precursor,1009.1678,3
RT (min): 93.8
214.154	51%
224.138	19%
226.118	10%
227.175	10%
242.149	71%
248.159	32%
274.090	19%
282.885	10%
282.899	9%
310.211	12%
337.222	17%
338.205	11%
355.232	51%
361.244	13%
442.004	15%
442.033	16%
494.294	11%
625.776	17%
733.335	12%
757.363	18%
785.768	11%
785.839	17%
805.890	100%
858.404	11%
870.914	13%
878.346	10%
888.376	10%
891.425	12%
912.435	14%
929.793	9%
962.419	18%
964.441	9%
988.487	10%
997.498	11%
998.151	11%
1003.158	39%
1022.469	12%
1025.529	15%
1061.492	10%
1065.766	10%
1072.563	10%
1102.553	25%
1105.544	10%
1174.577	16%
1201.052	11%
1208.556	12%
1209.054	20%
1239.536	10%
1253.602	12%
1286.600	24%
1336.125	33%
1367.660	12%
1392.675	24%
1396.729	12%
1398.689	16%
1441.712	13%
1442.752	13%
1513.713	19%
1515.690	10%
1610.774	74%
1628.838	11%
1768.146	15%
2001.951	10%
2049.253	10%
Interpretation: QLIVGVNKMDSTEPPYSENRYNEITK
Conf.: good
Mods: none | Calculated mass: 3024.4863 Da | Intensity explained: 58% | Bonds covered: 10 of 25 | Protein match: Elongation factor 1-alpha (LOC115578801, A0A671YTV1) | Taxon: Sparus aurata | Neutral mass: 3024.482 Da
Assignments: {"y2": 248.159, "y3": 361.244, "y10": 1253.602, "y12": 1513.713, "y12(2+)": 757.363, "y13": 1610.774, "y13(2+)": 805.890, "y16(2+)": 964.441, "y20(2+)": 1208.556, "y22(2+)": 1286.600, "y23(2+)": 1336.125, "y24(2+)": 1392.675, "b2": 242.149, "b3": 355.232, "y15-NH3(2+)": 912.435, "b2-H2O": 224.138, "b3-H2O": 337.222, "b3-NH3": 338.205, "b5-NH3": 494.294, "b13-NH3": 1398.689, "a2": 214.154, "p-H2O(3+)": 1003.158, "internal LI": 227.175, "y20(2+) 13C": 1209.054}

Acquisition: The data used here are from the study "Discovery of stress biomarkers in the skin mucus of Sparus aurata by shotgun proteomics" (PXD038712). The sample was obtained from Sparus aurata. Conditions of this sample: material: skin mucus; treatment: hypoxia. The enzyme used for digestion was trypsin. The peptides were measured on Q Exactive.